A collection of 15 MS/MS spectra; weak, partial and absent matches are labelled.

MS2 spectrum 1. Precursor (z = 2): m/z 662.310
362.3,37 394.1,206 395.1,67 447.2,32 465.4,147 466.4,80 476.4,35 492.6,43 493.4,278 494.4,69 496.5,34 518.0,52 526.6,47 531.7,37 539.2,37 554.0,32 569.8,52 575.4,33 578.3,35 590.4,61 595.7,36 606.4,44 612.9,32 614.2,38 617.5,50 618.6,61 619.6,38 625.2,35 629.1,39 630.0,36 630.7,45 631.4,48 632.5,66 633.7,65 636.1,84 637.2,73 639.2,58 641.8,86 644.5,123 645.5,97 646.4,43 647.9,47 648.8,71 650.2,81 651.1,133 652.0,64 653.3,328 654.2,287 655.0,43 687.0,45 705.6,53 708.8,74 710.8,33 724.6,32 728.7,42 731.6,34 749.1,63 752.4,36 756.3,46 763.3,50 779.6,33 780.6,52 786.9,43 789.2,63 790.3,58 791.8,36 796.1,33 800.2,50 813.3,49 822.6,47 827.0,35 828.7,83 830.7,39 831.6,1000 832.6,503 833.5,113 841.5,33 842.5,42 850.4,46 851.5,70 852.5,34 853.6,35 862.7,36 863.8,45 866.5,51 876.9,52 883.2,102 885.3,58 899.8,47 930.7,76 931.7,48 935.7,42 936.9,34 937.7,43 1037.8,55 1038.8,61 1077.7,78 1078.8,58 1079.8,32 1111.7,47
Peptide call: MDFVPEESEIK 0.98
Bonds covered: 5 of 10 | Protein: 40S ribosomal protein S17 (SELMODRAFT_228129, D8RLW3) | Neutral mass: 1322.605 Da
Explained peaks: y4+ at 476.4, y7+ at 831.6, y8+ at 930.7, y9+ at 1077.7, b3+ at 394.1, b4+ at 493.4, b5+ at 590.4, a4+ at 465.4, precursor-H2O++ at 653.3, b3+ isotope at 395.1, b4+ isotope at 494.4, y7+ isotope at 832.6, y8+ isotope at 931.7, y9+ isotope at 1078.8

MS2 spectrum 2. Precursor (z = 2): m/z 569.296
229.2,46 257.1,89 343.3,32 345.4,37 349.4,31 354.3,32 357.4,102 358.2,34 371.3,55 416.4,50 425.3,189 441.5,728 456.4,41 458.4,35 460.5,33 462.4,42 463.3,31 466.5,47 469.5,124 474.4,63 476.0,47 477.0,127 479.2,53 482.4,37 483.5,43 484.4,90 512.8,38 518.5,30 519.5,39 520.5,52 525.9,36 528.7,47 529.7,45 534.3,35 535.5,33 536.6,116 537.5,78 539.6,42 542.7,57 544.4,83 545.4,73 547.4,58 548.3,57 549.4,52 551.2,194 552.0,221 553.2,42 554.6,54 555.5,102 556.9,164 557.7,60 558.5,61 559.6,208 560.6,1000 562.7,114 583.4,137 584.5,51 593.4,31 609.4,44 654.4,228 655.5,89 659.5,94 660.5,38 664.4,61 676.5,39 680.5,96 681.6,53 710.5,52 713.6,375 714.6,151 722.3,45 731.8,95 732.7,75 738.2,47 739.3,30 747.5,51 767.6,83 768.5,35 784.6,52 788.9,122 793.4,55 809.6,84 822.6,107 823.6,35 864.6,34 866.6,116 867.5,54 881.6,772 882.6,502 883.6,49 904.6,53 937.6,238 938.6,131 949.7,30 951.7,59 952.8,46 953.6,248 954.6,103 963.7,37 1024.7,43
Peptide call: GGAAPAPAAPAMR 0.99
Bonds covered: 7 of 12 | Protein: Translation elongation factor EF1B beta/delta subunit guanine nucleotide exchange domain-containing protein (SELMODRAFT_94371, D8RIH5) | Neutral mass: 1136.577 Da
Explained peaks: y4+ at 474.4, y7+ at 713.6, y7++ at 357.4, y8+ at 784.6, y9+ at 881.6, y9++ at 441.5, y10++ at 477.0, b4+ at 257.1, b5+ at 354.3, b6+ at 425.3, b8+ at 593.4, b9+ at 664.4, b12+ at 963.7, y4-H2O+ at 456.4, y8-NH3+ at 767.6, a4+ at 229.2, precursor-H2O++ at 560.6, y7+ isotope at 714.6, y8-NH3+ isotope at 768.5, y9+ isotope at 882.6

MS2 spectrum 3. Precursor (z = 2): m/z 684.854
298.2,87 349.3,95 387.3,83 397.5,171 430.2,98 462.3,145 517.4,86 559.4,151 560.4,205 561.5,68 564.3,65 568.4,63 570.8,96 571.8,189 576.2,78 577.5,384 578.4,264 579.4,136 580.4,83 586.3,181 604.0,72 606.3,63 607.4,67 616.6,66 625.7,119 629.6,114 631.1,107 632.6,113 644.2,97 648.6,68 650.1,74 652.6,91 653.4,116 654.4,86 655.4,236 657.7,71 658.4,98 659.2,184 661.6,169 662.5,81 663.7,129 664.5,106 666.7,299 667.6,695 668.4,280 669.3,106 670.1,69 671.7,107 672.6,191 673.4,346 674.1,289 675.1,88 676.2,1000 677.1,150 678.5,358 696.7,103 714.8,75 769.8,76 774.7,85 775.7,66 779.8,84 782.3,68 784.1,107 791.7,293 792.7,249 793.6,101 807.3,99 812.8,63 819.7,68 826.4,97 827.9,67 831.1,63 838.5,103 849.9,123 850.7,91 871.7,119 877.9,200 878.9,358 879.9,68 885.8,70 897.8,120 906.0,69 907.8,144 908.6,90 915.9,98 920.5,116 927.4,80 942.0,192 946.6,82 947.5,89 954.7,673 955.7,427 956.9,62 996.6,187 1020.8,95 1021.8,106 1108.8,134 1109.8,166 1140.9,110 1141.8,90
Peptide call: DLSVYLTDLSSR 0.99
Bonds covered: 7 of 11 | Neutral mass: 1367.693 Da
Explained peaks: y3+ at 349.3, y4+ at 462.3, y5+ at 577.5, y6+ at 678.5, y7+ at 791.7, y8+ at 954.7, y10+ at 1140.9, b8+ at 907.8, b9+ at 1020.8, b3-H2O+ at 298.2, b4-H2O+ at 397.5, b5-H2O+ or y5-NH3+ at 560.4, precursor-H2O++ at 676.2, b8+ isotope at 908.6, y8+ isotope at 955.7, y10+ isotope at 1141.8

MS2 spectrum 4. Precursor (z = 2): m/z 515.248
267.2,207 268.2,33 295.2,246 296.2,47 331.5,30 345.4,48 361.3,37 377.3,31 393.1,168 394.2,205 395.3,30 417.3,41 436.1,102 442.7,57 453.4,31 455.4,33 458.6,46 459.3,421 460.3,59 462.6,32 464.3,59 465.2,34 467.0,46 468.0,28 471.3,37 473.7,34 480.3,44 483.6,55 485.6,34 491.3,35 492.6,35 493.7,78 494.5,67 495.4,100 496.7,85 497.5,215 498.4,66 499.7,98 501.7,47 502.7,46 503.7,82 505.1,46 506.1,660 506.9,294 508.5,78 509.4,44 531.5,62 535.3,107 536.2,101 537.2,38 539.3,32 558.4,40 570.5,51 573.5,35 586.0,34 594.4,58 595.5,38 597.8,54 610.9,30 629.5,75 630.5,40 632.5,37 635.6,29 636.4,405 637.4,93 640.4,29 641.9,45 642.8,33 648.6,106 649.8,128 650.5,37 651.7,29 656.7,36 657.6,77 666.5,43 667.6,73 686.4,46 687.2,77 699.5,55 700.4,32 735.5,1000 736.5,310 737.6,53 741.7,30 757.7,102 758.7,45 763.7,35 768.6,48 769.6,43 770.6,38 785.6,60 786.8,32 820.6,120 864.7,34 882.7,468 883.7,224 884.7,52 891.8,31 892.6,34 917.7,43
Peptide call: FFVTASDDK 0.99
Bonds covered: 7 of 8 | Neutral mass: 1028.481 Da
Explained peaks: y3+ at 377.3, y4+ at 464.3, y5+ at 535.3, y6+ at 636.4, y7+ at 735.5, y8+ at 882.7, b2+ at 295.2, b3+ at 394.2, b4+ at 495.4, b7+ at 768.6, a2+ at 267.2, precursor-H2O++ at 506.1, b3+ isotope at 395.3, y6+ isotope at 637.4, y7+ isotope at 736.5, y8+ isotope at 883.7

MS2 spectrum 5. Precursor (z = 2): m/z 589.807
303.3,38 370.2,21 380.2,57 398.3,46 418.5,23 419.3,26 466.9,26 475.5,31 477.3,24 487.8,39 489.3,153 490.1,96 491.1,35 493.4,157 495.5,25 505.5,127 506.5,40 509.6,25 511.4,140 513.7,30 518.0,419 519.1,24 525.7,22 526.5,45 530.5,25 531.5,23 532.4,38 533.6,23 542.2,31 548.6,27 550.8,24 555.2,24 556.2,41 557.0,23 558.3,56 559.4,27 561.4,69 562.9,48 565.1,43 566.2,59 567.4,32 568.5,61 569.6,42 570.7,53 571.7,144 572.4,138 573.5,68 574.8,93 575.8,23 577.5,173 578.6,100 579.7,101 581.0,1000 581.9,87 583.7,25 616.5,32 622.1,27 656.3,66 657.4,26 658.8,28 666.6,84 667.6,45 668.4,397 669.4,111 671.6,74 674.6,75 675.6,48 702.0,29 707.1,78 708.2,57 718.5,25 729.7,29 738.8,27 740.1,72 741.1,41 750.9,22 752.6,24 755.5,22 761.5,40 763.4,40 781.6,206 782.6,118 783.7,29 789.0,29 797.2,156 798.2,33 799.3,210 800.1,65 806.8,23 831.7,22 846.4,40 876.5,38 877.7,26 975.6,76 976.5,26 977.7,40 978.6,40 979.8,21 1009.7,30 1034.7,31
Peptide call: GSGPVLYSDVGK 0.99
Bonds covered: 8 of 11 | Neutral mass: 1177.599 Da
Explained peaks: y4+ at 418.5, y5+ at 505.5, y6+ at 668.4, y7+ at 781.6, y9+ at 977.7, y9++ at 489.3, y10+ at 1034.7, y10++ at 518.0, b5+ at 398.3, b6+ at 511.4, b7+ at 674.6, b8+ at 761.5, b9+ at 876.5, b10+ at 975.6, b6-H2O+ at 493.4, precursor-H2O++ at 581.0, y5+ isotope at 506.5, y6+ isotope at 669.4, y7+ isotope at 782.6, b9+ isotope at 877.7, b10+ isotope at 976.5

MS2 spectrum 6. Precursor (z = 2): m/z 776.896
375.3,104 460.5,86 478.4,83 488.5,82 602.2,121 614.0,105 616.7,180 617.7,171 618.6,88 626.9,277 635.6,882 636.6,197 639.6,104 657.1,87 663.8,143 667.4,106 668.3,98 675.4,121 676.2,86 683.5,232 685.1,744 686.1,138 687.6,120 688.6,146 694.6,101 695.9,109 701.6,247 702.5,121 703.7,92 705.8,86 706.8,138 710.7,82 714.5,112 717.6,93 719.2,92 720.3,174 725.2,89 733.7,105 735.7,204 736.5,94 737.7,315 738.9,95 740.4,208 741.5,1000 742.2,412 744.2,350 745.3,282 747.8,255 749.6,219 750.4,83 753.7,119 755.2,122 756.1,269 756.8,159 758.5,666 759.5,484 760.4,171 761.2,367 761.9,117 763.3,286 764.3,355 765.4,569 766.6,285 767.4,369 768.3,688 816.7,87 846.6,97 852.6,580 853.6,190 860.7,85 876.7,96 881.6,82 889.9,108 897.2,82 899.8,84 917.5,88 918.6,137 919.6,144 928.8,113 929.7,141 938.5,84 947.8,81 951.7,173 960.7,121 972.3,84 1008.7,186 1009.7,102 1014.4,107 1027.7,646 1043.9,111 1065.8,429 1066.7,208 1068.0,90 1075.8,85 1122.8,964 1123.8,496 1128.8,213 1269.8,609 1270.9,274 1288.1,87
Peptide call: IAVFGGGVDTSATETK 0.99
Bonds covered: 9 of 15 | Neutral mass: 1551.777 Da
Explained peaks: y4+ at 478.4, y7+ at 737.7, y8+ at 852.6, y9+ at 951.7, y10+ at 1008.7, y11+ at 1065.8, y12+ at 1122.8, y13+ at 1269.8, y13++ at 635.6, y14++ at 685.1, b5+ at 488.5, b8+ at 701.6, b9+ at 816.7, b12+ at 1075.8, a5+ or y4-H2O+ at 460.5, precursor-H2O++ at 768.3, b8+ isotope at 702.5, y8+ isotope at 853.6, y10+ isotope at 1009.7, y11+ isotope at 1066.7, y12+ isotope at 1123.8, y13+ isotope at 1270.9

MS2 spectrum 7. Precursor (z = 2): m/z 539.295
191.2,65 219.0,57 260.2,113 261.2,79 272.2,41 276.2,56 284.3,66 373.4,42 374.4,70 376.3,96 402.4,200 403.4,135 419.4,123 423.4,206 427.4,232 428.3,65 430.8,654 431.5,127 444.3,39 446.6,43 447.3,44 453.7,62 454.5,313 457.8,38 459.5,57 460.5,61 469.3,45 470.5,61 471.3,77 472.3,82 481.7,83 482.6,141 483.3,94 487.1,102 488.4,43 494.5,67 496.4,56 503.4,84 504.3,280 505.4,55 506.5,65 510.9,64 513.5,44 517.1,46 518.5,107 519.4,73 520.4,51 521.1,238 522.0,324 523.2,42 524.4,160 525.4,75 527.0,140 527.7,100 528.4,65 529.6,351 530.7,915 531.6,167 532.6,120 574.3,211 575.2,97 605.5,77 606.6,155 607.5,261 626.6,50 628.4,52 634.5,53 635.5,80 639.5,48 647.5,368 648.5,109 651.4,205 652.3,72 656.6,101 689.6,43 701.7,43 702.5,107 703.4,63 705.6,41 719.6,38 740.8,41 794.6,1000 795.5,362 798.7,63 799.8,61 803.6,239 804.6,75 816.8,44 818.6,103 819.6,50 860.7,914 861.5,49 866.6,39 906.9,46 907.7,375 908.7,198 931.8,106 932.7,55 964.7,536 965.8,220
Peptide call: IGLFEEELK 0.99
Bonds covered: 8 of 8 | Neutral mass: 1076.575 Da
Explained peaks: y2+ at 260.2, y4+ at 518.5, y5+ at 647.5, y6+ at 794.6, y7+ at 907.7, y7++ at 454.5, y8+ at 964.7, b3+ at 284.3, b4+ at 431.5, b6+ at 689.6, b7+ at 818.6, b8+ at 931.8, precursor-H2O++ at 530.7, y5+ isotope at 648.5, y6+ isotope at 795.5, b7+ isotope at 819.6, y7+ isotope at 908.7, b8+ isotope at 932.7, y8+ isotope at 965.8

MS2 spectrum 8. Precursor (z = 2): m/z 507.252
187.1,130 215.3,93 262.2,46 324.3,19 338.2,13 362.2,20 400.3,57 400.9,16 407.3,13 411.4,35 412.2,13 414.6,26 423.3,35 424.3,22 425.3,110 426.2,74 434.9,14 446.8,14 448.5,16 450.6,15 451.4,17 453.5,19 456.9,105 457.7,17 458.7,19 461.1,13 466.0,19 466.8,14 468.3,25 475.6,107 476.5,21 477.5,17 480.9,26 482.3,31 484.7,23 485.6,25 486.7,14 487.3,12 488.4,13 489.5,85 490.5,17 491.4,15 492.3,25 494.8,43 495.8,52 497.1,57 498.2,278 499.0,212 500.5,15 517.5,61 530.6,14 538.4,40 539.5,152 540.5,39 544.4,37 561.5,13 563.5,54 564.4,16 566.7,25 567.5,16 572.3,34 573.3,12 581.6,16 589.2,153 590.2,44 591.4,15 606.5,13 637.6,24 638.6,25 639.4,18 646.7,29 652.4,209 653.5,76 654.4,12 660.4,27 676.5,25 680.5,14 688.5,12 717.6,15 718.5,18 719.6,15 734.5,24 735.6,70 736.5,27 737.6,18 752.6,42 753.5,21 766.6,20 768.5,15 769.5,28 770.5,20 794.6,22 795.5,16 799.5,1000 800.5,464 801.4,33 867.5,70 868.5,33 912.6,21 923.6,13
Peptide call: TLM[+15.9949]NLYDK 0.99
Bonds covered: 7 of 7 | Protein: Gamma carbonic anhydrase (SELMODRAFT_145865, D8RCC3) | Neutral mass: 1012.489 Da
Explained peaks: y2+ at 262.2, y3+ at 425.3, y4+ at 538.4, y5+ at 652.4, y6+ at 799.5, y6++ at 400.3, y7+ at 912.6, y7++ at 456.9, b2+ at 215.3, b3+ at 362.2, b6+ at 752.6, b7+ at 867.5, b5-NH3+ at 572.3, b6-H2O+ at 734.5, a2+ at 187.1, precursor-H2O++ at 498.2, b5-NH3+ isotope at 573.3, y5+ isotope at 653.5, b6+ isotope at 753.5, y6+ isotope at 800.5, b7+ isotope at 868.5

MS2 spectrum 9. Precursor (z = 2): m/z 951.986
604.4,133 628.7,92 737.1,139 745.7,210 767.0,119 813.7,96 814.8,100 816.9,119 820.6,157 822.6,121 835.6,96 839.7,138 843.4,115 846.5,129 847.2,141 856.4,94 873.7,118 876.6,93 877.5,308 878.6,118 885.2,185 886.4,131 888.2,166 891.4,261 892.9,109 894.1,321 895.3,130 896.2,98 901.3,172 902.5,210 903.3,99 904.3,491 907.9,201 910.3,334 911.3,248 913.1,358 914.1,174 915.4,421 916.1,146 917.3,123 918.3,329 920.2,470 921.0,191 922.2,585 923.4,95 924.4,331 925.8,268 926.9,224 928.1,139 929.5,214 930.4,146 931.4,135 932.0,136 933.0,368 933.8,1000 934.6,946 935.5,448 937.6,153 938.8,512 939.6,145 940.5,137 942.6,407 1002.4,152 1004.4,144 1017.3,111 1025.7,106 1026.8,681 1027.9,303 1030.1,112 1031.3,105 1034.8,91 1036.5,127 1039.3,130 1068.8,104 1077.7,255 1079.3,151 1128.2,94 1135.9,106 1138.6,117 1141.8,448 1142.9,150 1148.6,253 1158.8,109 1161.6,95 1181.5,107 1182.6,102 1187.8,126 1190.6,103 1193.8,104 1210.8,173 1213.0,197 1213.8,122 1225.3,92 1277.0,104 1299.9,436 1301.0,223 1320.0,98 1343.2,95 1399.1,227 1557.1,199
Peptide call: M[+15.9949]AQGTVSADPALAQNTALK 0.99
Bonds covered: 8 of 18 | Neutral mass: 1901.957 Da
Explained peaks: y7+ at 745.7, y9+ at 929.5, y10+ at 1026.8, y11+ at 1141.8, y12+ at 1213.0, y13+ at 1299.9, y14+ at 1399.1, y16+ at 1557.1, b6+ at 604.4, b9+ at 877.5, b12+ at 1158.8, b9+ isotope at 878.6, y9+ isotope at 930.4, y10+ isotope at 1027.9, y11+ isotope at 1142.9, y13+ isotope at 1301.0

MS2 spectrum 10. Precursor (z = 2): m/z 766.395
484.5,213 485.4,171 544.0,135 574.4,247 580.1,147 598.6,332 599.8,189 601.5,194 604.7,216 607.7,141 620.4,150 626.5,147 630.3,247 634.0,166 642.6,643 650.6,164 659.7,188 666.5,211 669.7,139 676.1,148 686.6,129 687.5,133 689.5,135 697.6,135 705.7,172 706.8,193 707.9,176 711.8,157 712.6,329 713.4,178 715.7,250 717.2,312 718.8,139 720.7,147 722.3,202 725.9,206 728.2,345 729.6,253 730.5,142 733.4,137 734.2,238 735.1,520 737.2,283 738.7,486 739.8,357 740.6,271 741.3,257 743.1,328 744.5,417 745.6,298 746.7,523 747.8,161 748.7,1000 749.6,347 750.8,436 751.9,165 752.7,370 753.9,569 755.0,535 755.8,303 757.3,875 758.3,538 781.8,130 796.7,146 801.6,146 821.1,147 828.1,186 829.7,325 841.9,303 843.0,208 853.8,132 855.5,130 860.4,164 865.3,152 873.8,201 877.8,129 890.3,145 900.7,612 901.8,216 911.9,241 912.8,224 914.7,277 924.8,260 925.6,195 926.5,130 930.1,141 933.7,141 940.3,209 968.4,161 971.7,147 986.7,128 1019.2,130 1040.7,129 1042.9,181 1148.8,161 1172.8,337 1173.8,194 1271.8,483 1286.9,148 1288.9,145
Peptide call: LM[+15.9949]VSNAAAALDAGSPK 0.99
Bonds covered: 8 of 15 | Neutral mass: 1530.775 Da
Explained peaks: y6+ at 574.4, y7+ at 687.5, y9+ at 829.7, y10+ at 900.7, y11+ at 971.7, y13+ at 1172.8, y14+ at 1271.8, b14+ at 1288.9, b7-NH3+ at 686.6, precursor-H2O++ at 757.3, y10+ isotope at 901.8, y13+ isotope at 1173.8

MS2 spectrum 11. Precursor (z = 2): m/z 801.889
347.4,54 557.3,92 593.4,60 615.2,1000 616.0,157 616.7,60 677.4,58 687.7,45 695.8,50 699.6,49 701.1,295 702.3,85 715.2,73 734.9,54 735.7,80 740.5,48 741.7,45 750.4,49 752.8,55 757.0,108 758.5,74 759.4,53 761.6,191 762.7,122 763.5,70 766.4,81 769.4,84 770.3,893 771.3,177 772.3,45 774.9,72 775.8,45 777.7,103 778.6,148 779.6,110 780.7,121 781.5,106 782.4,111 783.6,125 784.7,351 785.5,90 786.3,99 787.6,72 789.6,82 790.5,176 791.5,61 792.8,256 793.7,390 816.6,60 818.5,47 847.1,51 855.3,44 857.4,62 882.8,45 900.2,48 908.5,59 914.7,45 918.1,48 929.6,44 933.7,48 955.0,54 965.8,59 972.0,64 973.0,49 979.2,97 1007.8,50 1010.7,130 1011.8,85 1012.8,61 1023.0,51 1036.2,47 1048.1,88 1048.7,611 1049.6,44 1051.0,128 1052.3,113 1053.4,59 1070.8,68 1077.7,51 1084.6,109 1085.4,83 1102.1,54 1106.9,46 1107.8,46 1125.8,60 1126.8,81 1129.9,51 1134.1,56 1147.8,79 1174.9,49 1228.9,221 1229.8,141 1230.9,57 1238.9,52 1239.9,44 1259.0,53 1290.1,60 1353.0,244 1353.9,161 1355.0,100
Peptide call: HLNLDFQM[+15.9949]LENGR 0.90
Bonds covered: 2 of 12 | Protein: Large ribosomal subunit protein uL6 alpha-beta domain-containing protein (SELMODRAFT_158459, D8SQ71) | Neutral mass: 1601.763 Da
Explained peaks: b5+ at 593.4, b6+ at 740.5, precursor-H2O++ at 792.8, precursor-NH3++ at 793.7

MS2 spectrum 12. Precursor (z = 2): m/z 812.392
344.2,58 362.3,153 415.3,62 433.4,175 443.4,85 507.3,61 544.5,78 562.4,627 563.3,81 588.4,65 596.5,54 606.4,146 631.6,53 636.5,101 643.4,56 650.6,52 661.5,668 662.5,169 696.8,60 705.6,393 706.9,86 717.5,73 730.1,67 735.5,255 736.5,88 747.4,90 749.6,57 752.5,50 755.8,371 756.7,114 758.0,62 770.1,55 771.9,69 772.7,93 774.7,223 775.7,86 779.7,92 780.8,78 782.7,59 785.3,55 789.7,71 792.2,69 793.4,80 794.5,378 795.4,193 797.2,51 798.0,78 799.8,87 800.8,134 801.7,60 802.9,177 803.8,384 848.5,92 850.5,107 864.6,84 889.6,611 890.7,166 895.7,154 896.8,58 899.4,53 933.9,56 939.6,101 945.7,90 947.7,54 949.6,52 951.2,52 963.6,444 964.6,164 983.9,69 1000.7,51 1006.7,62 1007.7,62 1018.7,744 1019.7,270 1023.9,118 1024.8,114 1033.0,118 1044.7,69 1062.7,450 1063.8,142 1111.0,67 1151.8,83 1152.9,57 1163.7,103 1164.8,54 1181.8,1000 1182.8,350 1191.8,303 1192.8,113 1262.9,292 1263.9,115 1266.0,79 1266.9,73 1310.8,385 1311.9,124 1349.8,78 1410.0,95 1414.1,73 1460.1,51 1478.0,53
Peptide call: VDVEYEDIVEASQK 0.99
Bonds covered: 12 of 13 | Neutral mass: 1622.769 Da
Explained peaks: y3+ at 362.3, y4+ at 433.4, y5+ at 562.4, y6+ at 661.5, y7+ at 774.7, y8+ at 889.6, y9+ at 1018.7, y10+ at 1181.8, y11+ at 1310.8, y12+ at 1410.0, y12++ at 705.6, b4+ at 443.4, b5+ at 606.4, b6+ at 735.5, b7+ at 850.5, b8+ at 963.6, b9+ at 1062.7, b10+ at 1191.8, b11+ at 1262.9, b12+ at 1349.8, b13+ at 1478.0, y5-H2O+ at 544.5, y9-H2O+ at 1000.7, b5-H2O+ at 588.4, b6-H2O+ at 717.5, b8-H2O+ at 945.7, b9-H2O+ at 1044.7, y10-H2O+ or a10+ at 1163.7, precursor-H2O++ at 803.8, y5+ isotope at 563.3, y6+ isotope at 662.5, b6+ isotope at 736.5, y7+ isotope at 775.7, y8+ isotope at 890.7, b8+ isotope at 964.6, y9+ isotope at 1019.7, b9+ isotope at 1063.8, y10+ isotope at 1182.8, b10+ isotope at 1192.8, b11+ isotope at 1263.9, y11+ isotope at 1311.9

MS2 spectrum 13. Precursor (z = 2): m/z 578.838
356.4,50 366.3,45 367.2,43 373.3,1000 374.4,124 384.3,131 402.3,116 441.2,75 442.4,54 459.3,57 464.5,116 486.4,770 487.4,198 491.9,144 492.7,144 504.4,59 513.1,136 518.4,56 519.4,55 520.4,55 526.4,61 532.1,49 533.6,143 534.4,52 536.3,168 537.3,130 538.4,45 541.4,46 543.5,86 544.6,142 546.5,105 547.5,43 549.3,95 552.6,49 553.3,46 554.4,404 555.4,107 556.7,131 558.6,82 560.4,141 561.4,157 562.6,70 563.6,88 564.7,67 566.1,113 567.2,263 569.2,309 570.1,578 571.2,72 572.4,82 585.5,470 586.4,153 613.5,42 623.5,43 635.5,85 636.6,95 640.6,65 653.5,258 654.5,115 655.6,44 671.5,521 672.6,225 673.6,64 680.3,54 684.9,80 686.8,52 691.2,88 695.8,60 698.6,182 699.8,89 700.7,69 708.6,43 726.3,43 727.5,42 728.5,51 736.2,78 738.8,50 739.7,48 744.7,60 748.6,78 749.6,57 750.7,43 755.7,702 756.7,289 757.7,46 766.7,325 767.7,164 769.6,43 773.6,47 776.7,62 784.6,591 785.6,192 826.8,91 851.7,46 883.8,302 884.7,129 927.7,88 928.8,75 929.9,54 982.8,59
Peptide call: SSVGAGLVIPTR 0.99
Bonds covered: 7 of 11 | Neutral mass: 1155.661 Da
Explained peaks: y3+ at 373.3, y4+ at 486.4, y5+ at 585.5, y6+ at 698.6, y7+ at 755.7, y8+ at 826.8, y9+ at 883.8, b5+ at 402.3, b6+ at 459.3, b7+ at 572.4, b8+ at 671.5, b9+ at 784.6, y3-NH3+ at 356.4, b5-H2O+ at 384.3, b7-H2O+ at 554.4, b8-H2O+ at 653.5, precursor-H2O++ at 570.1, y4+ isotope at 487.4, b7-H2O+ isotope at 555.4, y5+ isotope at 586.4, b8-H2O+ isotope at 654.5, b8+ isotope at 672.6, y6+ isotope at 699.8, y7+ isotope at 756.7, b9+ isotope at 785.6, y9+ isotope at 884.7

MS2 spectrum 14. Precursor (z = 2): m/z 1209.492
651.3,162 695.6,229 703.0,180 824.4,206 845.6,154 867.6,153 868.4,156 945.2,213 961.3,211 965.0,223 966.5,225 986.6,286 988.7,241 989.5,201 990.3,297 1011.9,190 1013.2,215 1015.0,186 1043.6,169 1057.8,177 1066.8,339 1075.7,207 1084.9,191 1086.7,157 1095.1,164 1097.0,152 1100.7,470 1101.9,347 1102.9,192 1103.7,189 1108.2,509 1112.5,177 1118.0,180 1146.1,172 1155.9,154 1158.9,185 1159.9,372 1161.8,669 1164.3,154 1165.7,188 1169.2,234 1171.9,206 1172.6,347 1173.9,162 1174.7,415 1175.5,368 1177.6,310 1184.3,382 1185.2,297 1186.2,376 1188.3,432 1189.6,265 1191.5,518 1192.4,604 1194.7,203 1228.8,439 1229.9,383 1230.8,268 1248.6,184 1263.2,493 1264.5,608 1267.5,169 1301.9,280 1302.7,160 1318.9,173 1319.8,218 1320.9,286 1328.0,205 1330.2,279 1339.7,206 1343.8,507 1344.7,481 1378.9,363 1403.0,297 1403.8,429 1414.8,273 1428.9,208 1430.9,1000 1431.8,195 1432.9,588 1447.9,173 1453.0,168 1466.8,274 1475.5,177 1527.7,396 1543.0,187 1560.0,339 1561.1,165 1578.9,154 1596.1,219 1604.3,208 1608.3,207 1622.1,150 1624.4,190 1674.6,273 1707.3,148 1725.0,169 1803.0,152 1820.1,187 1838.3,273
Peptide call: GGEEDEELESDGANYQLEM[+15.9949]MR 0.50; or GGEEDEELESDGANYQLEMM[+15.9949]R 0.40
Neutral mass: 2416.969 Da
Explained peaks (first sequence): y5+ at 695.6, y7+ at 986.6, y8+ at 1100.7, y9+ at 1171.9, y10+ at 1228.8, y11+ at 1343.8, y12+ at 1430.9, y13+ at 1560.0, b9+ at 988.7, b10+ at 1075.7, b13+ at 1318.9, b14+ at 1432.9, b14-H2O+ at 1414.8, y8+ isotope at 1101.9, y10+ isotope at 1229.9, y11+ isotope at 1344.7, y12+ isotope at 1431.8, y13+ isotope at 1561.1

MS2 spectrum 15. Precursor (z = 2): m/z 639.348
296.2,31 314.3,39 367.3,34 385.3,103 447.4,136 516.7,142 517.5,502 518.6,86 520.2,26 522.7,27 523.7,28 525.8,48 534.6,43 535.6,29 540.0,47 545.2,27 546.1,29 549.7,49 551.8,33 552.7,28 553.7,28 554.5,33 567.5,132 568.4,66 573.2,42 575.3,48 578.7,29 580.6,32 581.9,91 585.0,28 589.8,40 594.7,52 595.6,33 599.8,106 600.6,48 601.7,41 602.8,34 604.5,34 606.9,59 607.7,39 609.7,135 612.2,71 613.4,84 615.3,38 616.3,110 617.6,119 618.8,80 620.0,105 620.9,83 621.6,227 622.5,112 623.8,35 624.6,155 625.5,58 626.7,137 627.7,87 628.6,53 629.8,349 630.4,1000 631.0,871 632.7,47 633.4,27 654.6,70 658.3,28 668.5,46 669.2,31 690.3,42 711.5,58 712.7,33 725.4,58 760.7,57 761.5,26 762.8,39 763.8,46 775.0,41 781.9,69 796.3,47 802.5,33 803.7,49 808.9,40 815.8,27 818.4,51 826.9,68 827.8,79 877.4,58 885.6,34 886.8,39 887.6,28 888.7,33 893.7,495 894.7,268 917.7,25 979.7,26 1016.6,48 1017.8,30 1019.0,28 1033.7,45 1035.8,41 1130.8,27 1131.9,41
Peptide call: ELAAPAASPPTPR 0.99
Bonds covered: 4 of 12 | Protein: UDP-N-acetylglucosamine--dolichyl-phosphate N-acetylglucosaminephosphotransferase (SELMODRAFT_171816, D8RIT9) | Neutral mass: 1276.681 Da
Explained peaks: y5+ at 567.5, y9+ at 893.7, y9++ at 447.4, b3+ at 314.3, b4+ at 385.3, b7+ at 624.6, b8+ at 711.5, y12-H2O+ at 1130.8, b3-H2O+ at 296.2, b4-H2O+ at 367.3, precursor-H2O++ at 630.4, y5+ isotope at 568.4, b7+ isotope at 625.5, b8+ isotope at 712.7, y9+ isotope at 894.7

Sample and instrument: The sample originates from Selaginella moellendorffii. Protein digestion was performed with trypsin. Spectra from Orbitrap Fusion Lumos. The fragment scans are low resolution (about ±0.5 m/z).